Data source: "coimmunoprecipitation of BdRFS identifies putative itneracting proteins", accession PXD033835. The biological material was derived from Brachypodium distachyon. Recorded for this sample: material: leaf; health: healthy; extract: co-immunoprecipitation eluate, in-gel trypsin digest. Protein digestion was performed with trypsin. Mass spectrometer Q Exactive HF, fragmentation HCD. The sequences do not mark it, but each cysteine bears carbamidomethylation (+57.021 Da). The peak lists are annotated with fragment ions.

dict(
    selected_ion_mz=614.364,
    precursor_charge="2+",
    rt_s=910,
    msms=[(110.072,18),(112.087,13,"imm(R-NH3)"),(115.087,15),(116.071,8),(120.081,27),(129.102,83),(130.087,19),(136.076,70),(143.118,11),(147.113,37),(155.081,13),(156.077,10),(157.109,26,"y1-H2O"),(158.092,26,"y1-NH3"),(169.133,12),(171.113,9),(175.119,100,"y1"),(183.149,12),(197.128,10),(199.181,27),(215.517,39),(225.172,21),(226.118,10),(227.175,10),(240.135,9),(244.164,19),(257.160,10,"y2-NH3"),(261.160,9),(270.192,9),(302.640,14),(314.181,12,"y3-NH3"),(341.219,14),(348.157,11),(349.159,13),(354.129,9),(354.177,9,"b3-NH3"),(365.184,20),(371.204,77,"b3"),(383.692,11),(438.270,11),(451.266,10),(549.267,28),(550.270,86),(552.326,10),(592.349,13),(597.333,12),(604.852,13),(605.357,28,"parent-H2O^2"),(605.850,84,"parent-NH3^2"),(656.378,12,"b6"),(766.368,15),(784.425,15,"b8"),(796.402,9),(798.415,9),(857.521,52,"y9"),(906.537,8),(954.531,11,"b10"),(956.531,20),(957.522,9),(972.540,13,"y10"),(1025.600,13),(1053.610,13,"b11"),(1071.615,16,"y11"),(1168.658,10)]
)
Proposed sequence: RVDTALAGIGVR
Estimated confidence: 99%
PTMs: none; Calculated monoisotopic mass: 1226.7095 Da; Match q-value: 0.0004; From protein: phosphoenolpyruvate carboxylase (LOC100842943, I1HD61); Taxon: Brachypodium distachyon; Precursor neutral mass: 1226.713 Da; Stretches of unproven order: T4-L6, A7-G8, I9-G10